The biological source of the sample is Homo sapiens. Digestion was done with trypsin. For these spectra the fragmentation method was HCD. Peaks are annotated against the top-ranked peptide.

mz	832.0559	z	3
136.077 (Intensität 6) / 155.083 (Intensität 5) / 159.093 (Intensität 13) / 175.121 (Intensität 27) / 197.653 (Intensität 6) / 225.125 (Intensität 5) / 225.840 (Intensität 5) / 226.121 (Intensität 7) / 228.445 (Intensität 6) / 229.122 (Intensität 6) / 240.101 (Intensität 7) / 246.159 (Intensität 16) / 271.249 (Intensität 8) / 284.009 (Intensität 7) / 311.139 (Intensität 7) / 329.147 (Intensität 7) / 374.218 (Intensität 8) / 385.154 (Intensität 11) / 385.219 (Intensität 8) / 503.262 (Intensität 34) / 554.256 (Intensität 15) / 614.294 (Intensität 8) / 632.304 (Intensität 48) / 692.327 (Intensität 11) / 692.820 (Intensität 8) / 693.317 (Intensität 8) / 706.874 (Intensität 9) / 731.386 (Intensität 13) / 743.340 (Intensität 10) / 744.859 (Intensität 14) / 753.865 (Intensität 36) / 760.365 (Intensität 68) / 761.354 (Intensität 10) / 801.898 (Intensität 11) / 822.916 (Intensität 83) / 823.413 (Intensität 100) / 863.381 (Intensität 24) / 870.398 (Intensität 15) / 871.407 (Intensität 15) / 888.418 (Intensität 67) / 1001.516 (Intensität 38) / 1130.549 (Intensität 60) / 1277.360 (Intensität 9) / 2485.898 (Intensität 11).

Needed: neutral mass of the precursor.
2493.146 Da; that is (m/z − 1.00728) times 3.

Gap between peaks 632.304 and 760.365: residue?
The two peaks differ by 128.061; this matches glutamine (Q), residue mass 128.059.

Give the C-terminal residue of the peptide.
That is arginine (R).

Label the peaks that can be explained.
175.121 -> y1+ +R | 246.159 -> y2+ +A | 374.218 -> y3+ +Q | 503.262 -> y4+ +E | 632.304 -> y5+ +E | 760.365 -> y6+ +Q | 888.418 -> y7+ +Q | 1001.516 -> y8+ +L | 1130.549 -> y9+ +E | 329.147 -> b3+ +QAE | 863.381 -> b7+ | 614.294 -> y5-H2O+ | 743.340 -> y6-NH3+ | 871.407 -> y7-NH3+ | 311.139 -> b3-H2O+ | 554.256 -> b5-NH3+ | 229.122 -> VE internal | 136.077 -> immonium Y | 159.093 -> immonium W

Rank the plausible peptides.
QAELEYEWDTVELQQEEQAR (confidence 0.99)

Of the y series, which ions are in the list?
y1, y2, y3, y4, y5, y6, y7, y8 and y9.

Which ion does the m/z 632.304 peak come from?
The ion at m/z 632.304 is y5+, corresponding to the last 5 residues (EEQAR), charge 1+.

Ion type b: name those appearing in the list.
b3 and b7.